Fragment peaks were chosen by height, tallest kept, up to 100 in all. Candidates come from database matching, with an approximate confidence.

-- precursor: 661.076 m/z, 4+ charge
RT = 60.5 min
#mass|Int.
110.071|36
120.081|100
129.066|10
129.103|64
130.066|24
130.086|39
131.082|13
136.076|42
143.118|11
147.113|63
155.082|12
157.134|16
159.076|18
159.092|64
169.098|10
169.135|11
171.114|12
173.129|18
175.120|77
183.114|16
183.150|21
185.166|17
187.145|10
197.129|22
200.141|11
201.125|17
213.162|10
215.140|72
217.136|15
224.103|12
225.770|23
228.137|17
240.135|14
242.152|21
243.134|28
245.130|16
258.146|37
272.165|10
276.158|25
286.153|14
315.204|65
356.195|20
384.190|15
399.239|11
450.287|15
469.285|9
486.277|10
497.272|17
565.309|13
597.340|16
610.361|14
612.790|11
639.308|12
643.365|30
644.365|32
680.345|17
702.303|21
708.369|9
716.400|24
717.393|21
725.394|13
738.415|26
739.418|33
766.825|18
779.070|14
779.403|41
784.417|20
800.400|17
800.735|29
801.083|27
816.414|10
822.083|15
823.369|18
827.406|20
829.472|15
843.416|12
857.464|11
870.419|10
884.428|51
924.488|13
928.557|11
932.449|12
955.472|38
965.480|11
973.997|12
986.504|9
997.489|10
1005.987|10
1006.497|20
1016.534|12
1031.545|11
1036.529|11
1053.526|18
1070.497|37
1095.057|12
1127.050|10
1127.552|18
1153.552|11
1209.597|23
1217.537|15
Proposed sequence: LNQLQAGLSALEDAM[Oxidation]DAGFDDFKR 0.90
Intensity explained: 30%
Cleavages seen: 18 of 23
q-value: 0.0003
Order taken from the database: A6-G7, L8-A10, D13-A14, F22-K23
Ion assignments:
175.120  y1 +R
450.287  y3 +FK
565.309  y4 +D
680.345  y5 +D
827.406  y6 +F
884.428  y7 +G
955.472  y8 +A
1070.497  y9 +D
1217.537  y10 +M[Oxidation]
702.303  y12²⁺ +DA
766.825  y13²⁺ +E
823.369  y14²⁺ +L
843.416  y23³⁺
228.137  b2 +LN
356.195  b3 +Q
469.285  b4 +L
597.340  b5 +Q
725.394  b7 +AG
217.136  y3-NH3²⁺
708.369  b7-NH3
200.141  a2
240.135  internal GLS-H2O
242.152  internal AGL
258.146  internal GLS
272.165  internal LSA
120.081  immonium F

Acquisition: The digesting enzyme was trypsin. Fragmented using HCD.